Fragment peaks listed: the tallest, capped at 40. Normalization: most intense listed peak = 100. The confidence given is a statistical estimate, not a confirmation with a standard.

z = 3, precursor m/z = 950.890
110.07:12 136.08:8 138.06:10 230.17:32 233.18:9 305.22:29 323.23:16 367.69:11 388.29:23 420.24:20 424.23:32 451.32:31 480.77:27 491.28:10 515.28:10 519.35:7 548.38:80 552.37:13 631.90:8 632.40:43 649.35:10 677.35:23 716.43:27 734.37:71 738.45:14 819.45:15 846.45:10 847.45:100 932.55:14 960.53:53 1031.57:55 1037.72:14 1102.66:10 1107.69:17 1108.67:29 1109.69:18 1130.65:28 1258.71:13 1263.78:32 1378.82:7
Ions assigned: 451.32 y1 +K(+304.21) | 548.38 y2 +P | 519.35 y4++ +GK(+304.21) | 1263.78 y6 +PE | 632.40 y6++ | 1378.82 y7 +D | 420.24 b1 +(+304.21)-D | 491.28 b2 +A | 677.35 b4 +GE | 734.37 b5 +G | 847.45 b6 +L | 960.53 b7 +L | 1031.57 b8 +A | 1130.65 b9 +V | 1258.71 b10 +Q | 649.35 a4 | 819.45 a6 | 716.43 internal PEGK(+304.21) | 305.22 whole tag
Possible identities:
1) (+304.21)-DAGEGLLAVQITDPEGK(+304.21)PK(+304.21) (confidence 0.99)
Mods: a TMTpro tag on the N-terminus, a TMTpro tag on K17 and a TMTpro tag on K19
Molecular formula: C108[13C]21H215N25[15N]6O39
Theoretical neutral mass: 2849.6320 Da
Share of listed intensity explained: 66%
Protein: Filamin-A (Flna, Q8BTM8)
Species: Mus musculus
Observed mass: 2849.648 Da
Order taken from the database: G3-E4, I11-T12, P14-E15, G16-K17

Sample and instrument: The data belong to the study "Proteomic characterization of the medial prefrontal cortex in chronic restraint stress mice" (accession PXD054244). This sample is of Mus musculus origin. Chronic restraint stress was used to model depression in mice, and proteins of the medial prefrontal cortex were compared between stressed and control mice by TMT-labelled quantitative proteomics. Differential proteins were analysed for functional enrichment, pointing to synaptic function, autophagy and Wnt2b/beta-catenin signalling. Experimental condition: material: medial prefrontal cortex. Proteins were proteolysed with trypsin. The spectra were recorded on Orbitrap Fusion Lumos.